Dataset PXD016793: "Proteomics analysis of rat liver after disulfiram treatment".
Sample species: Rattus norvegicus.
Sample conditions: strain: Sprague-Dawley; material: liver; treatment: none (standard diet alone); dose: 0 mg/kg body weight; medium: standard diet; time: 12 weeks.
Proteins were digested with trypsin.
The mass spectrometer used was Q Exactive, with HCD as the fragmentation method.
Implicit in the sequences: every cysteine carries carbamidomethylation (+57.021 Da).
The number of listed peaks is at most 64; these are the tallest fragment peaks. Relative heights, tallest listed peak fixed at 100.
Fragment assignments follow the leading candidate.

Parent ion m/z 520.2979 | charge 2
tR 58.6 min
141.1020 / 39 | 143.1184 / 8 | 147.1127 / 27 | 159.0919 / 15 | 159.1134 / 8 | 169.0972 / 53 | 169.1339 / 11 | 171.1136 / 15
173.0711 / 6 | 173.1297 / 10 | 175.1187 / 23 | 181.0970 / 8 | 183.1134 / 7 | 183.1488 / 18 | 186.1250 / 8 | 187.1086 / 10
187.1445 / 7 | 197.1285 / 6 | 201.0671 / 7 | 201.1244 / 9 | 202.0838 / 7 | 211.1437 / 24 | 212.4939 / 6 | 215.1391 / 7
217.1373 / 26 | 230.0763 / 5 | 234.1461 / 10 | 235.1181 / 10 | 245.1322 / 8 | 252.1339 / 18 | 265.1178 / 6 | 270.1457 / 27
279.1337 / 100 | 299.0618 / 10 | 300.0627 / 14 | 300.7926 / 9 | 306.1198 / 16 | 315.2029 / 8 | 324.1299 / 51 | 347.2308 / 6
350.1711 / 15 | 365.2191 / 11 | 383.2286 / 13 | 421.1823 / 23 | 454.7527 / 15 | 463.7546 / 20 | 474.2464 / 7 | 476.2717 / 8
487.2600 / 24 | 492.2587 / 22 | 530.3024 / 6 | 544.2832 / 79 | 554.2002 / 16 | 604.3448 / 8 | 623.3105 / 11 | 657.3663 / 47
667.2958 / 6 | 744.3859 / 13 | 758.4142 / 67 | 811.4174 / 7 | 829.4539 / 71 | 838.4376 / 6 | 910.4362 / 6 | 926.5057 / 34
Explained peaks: {"175.1187": "y1", "183.1488": "a2", "211.1437": "b2", "252.1339": "internal PAT-H2O", "270.1457": "internal PAT", "365.2191": "b4-H2O", "383.2286": "b4", "454.7527": "y9-H2O++", "463.7546": "y9++", "487.2600": "y4", "544.2832": "y5", "657.3663": "y6", "758.4142": "y7", "829.4539": "y8", "926.5057": "y9"}
Candidates, best first: {"IPATLGPNTR": 0.99}
PTMs: none; Explained intensity: 41%; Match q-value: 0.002; Precursor neutral mass: 1038.581 Da